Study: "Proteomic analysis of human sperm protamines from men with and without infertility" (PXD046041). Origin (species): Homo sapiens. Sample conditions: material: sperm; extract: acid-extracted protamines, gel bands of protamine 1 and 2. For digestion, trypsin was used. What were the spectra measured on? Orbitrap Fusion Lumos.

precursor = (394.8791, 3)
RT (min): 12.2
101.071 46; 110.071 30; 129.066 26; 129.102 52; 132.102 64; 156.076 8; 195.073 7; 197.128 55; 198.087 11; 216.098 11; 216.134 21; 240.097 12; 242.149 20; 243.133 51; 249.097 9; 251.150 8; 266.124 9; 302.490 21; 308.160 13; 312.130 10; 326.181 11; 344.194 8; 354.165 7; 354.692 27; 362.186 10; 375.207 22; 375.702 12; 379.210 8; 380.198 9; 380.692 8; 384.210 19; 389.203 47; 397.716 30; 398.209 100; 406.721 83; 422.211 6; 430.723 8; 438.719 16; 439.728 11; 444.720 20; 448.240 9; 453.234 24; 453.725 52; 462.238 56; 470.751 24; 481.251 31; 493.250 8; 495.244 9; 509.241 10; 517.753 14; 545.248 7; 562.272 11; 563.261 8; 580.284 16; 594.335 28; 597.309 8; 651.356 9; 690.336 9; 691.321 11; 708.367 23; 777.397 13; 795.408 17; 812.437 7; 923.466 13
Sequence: SKQHLGGSQQL (prob. 99%)
Mods: none
Chemical formula: C49H83N17O17
Mass error: +0.2 ppm
Backbone bonds with an ion: 9 of 10
Protein match: Semenogelin-2 (SEMG2, Q02383)
Protein's organism: Homo sapiens
Precursor neutral mass: 1181.615 Da
Cleavage: one end was not made by the enzyme
Order not fixed by the main ion series: S1-K2
Assignments:
  101.071 immonium Q
  110.071 immonium H
  132.102 y_1
  198.087 int. SQ-H2O
  216.098 int. SQ
  216.134 b_2
  242.149 y_2-H2O
  243.133 y_2-NH3
  251.150 int. HL
  266.124 int. QH
  326.181 b_6 2+
  344.194 b_3
  354.692 b_7 2+
  379.210 int. QHL
  389.203 p-NH3 3+
  398.209 b_8 2+
  453.234 b_9-H2O 2+
  453.725 b_9-NH3 2+
  462.238 b_9 2+
  481.251 b_4
  517.753 b_10-NH3 2+
  594.335 b_5
  651.356 b_6
  777.397 b_8-H2O
  795.408 b_8
  923.466 b_9